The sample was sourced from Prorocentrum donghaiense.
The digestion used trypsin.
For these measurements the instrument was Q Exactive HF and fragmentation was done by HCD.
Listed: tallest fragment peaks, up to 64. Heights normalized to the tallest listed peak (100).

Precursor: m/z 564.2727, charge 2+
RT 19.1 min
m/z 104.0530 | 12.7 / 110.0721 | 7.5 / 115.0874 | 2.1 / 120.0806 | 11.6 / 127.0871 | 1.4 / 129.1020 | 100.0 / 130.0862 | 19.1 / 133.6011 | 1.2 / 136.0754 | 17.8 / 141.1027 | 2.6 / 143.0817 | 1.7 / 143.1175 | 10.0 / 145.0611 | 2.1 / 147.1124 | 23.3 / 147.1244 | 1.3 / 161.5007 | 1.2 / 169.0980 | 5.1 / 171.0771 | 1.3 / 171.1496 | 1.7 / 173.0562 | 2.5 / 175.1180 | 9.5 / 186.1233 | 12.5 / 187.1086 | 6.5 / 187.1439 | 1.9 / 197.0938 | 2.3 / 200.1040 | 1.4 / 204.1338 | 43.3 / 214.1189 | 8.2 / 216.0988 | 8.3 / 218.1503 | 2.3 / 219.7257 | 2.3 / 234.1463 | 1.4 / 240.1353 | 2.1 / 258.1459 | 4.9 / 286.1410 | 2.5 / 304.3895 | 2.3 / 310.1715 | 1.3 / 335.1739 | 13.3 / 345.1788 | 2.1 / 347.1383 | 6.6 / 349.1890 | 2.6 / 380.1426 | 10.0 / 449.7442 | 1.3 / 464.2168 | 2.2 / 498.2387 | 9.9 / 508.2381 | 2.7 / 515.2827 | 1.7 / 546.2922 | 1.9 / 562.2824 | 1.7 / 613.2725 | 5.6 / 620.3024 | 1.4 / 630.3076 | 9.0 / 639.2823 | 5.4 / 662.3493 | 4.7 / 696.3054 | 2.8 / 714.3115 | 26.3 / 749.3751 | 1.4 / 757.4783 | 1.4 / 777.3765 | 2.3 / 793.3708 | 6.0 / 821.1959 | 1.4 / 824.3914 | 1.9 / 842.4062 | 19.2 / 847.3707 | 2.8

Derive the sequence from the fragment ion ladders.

Precursor at m/z 564.2727 and 2+, hence neutral mass 1126.531 Da.

In the y series, reading runs from the C-terminus and begins at water plus a proton (19.018):
y1 147.1124: +128.0946 = K
y2 204.1338: +57.0214 = G
y3 335.1739: +131.0401 = M
y4 498.2387: +163.0648 = Y
y6 714.3115: +216.0728 = maybe D + T, or E + S; order not shown
y7 842.4062: +128.0947 = K
Step from the final y ion to the whole peptide (MH+): 285.13 = maybe E + R, or V + W; order not shown

Stepping through the b ions from the N-terminus, beginning from a proton (1.007):
b2 173.0562: +172.0489 = maybe D + G; order not shown
b3 286.1410: +113.0848 = L/I
b5 515.2827: +229.1417 = maybe K + T; order not shown
b6 630.3076: +115.0249 = D
b7 793.3708: +163.0632 = Y
From the last b ion up to MH+ less water: 316.16 = a stretch that the mass alone does not identify

The complement of y 714.3115 lies 101.05 from b 515.2827: T

Reading, N- to C-terminus: [gap 172.0489]LKTDYMGK (unresolved stretches are given as masses). Read L as L or I.

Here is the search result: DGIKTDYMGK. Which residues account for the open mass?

172.0489 = DG (calculated 172.048)
Peptide mass: 1126.533 Da (calculated).

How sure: confident, 99%
Ion assignments: 104.0530 [immonium M], 129.1020 [y1-H2O], 130.0862 [y1-NH3], 136.0754 [immonium Y], 145.0611 [a2], 147.1124 [y1], 173.0562 [b2], 186.1233 [y2-H2O], 187.1086 [y2-NH3], 204.1338 [y2], 258.1459 [b5^2+], 286.1410 [b3], 335.1739 [y3], 345.1788 [int(KTD)], 380.1426 [int(TDY)], 498.2387 [y4], 508.2381 [int(KTDY)], 515.2827 [b5], 630.3076 [b6], 696.3054 [y6-H2O], 714.3115 [y6], 793.3708 [b7], 824.3914 [y7-H2O], 842.4062 [y7]